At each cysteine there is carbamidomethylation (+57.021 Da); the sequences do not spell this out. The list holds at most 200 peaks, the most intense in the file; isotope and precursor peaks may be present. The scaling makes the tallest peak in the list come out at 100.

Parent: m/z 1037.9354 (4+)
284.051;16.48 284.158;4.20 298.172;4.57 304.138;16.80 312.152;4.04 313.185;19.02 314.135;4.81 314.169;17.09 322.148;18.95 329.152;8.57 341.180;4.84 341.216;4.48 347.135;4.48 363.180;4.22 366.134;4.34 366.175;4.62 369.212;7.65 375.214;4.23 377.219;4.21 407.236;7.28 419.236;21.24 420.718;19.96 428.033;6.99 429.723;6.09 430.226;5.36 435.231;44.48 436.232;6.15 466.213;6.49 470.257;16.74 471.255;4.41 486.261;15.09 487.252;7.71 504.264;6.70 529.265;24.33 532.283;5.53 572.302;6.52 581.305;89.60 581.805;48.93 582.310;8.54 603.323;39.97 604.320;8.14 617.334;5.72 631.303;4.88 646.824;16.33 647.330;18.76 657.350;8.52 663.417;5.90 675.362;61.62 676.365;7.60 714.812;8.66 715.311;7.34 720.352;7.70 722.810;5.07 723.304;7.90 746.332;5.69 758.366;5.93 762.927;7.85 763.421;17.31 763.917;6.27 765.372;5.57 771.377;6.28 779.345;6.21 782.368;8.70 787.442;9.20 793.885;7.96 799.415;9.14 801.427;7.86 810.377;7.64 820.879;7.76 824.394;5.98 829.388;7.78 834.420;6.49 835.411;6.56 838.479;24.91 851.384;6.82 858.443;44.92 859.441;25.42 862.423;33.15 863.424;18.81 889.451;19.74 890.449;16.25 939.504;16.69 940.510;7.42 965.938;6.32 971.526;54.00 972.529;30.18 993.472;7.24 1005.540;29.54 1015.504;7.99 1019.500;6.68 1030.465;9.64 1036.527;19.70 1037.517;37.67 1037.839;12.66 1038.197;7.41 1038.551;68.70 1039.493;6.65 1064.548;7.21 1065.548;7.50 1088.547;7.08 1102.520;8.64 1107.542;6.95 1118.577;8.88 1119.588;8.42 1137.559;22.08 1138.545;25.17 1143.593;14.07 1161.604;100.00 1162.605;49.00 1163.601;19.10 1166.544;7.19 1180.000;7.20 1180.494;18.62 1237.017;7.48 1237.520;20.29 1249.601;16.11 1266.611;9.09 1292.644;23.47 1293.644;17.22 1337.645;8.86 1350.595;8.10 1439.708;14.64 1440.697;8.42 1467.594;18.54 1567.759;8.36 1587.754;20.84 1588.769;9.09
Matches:
  SPHLPAPTGLFDDDDNDS(+79.97)DEDDNFFMPSSSKPSKTDK (prob. 0.99)
Modifications: phosphorylation on S18; Calculated mass: 4147.7154 Da; Precursor error: -0.7 ppm; Backbone bonds with an ion: 17 of 36; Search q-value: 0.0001; Source protein: WASH complex subunit 2 (Washc2, Q80X08); Residues: 431-467; Species: Rattus norvegicus; Measured neutral mass: 4147.712 Da
Fragment assignments: b3-18 304.138; internal-SKP 313.185; b3 322.148; y3 363.180; internal-PTGL 369.212; a4 407.236; internal-HLPA 419.236; b9-18(2+) 420.718; b9(2+) 429.723; b9(2+)+i 430.226; b4 435.231; b4+i 436.232; b10(2+) 486.261; b5 532.283; y11-18(2+) 572.302; y11(2+) 581.305; y11(2+)+i 581.805; y11(2+)+2i 582.310; b6 603.323; b6+i 604.320; internal-PTGLFD 631.303; y12(2+) 646.824; y12(2+)+i 647.330; y6-18 657.350; y6 675.362; y6+i 676.365; y13(2+) 720.352; y14(2+) 793.885; b8 801.427; b9 858.443; b9+i 859.441; y17(2+) 965.938; b10 971.526; b10+i 972.529; y18(2+) 1030.465; y10 1064.548; y10+i 1065.548; b11 1118.577; b11+i 1119.588; y11-18 1143.593; y11 1161.604; y11+i 1162.605; y11+2i 1163.601; y21-98(2+) 1180.000; y21-98(2+)+i 1180.494; y22-98(2+) 1237.017; y22-98(2+)+i 1237.520; y12 1292.644; y12+i 1293.644; y13 1439.708

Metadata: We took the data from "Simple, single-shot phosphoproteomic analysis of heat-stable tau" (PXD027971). Species in the dataset: Macaca mulatta and Rattus norvegicus. The peptides come from proteins digested with trypsin. Acquisition instrument: Q Exactive.